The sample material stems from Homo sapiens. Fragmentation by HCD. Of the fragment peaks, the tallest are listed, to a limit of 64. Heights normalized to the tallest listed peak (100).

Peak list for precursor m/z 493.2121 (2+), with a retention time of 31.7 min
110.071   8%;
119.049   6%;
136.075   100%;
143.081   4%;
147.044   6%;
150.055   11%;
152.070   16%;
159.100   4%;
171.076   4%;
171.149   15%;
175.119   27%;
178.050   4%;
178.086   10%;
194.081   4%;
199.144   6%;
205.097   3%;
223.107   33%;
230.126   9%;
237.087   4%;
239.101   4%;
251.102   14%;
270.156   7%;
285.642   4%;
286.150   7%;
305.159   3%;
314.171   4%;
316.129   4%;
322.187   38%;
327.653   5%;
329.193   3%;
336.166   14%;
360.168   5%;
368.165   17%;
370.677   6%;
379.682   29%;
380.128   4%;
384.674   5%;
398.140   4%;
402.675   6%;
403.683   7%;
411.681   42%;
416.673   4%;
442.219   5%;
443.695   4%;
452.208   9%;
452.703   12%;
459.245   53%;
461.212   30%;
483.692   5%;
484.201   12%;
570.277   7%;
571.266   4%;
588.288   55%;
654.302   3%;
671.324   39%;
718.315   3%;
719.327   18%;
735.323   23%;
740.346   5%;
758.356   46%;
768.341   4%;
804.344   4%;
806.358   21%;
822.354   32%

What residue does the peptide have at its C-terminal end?
R (arginine).

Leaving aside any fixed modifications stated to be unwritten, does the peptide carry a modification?
Yes, oxidation on M3.

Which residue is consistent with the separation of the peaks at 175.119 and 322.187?
Here the gap is 147.068, a match for phenylalanine (F) with its residue mass of 147.068.

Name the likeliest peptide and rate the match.
#1 YSM[Oxidation]EHFR, probability 0.99

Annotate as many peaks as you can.
immonium H = 110.07 | immonium Y = 136.08 | y_1 = 175.12 | a_2 = 223.11 | b_2 = 251.10 | y_4-H2O 2+ = 285.64 | y_2-NH3 = 305.16 | y_2 = 322.19 | y_5-CH4SO 2+ = 336.17 | y_5 2+ = 368.17 | y_6-CH4SO 2+ = 379.68 | b_3-H2O = 380.13 | b_3 = 398.14 | y_6-H2O 2+ = 402.68 | y_6 2+ = 411.68 | y_3-NH3 = 442.22 | y_3 = 459.25 | precursor-CH4SO 2+ = 461.21 | y_4-H2O = 570.28 | y_4-NH3 = 571.27 | y_4 = 588.29 | y_5-CH4SO = 671.32 | y_5 = 735.32 | y_6-CH4SO = 758.36 | y_6-H2O = 804.34 | y_6 = 822.35

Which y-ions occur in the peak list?
y1, y2, y3, y4, y5 and y6.